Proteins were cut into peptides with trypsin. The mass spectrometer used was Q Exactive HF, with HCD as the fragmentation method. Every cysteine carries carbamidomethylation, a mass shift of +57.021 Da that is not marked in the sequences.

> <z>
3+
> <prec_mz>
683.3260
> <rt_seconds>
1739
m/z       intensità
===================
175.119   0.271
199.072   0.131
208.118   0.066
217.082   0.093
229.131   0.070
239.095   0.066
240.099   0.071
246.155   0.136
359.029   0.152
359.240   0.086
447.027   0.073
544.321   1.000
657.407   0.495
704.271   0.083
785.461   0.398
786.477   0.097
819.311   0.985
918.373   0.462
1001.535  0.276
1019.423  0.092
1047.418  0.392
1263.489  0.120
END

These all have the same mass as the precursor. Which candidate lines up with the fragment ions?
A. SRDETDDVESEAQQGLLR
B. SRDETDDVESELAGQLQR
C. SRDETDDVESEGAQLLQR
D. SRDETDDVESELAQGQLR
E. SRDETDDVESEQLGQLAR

Choice E (SRDETDDVESEQLGQLAR). b and y ions matched: 8 for A, 9 for B, 9 for C, 8 for D and 12 for E.

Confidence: 0.99
Annotated peaks: 544.321 (y5), 819.311 (b7), 657.407 (y6), 918.373 (b8), 785.461 (y7), 1047.418 (b9), 1001.535 (y9), 175.119 (y1), 246.155 (y2), 199.072 (int. TD-H2O), 1263.489 (b11), 217.082 (int. TD), 1019.423 (a9), 359.240 (y3), 704.271 (b6), 229.131 (y2-NH3)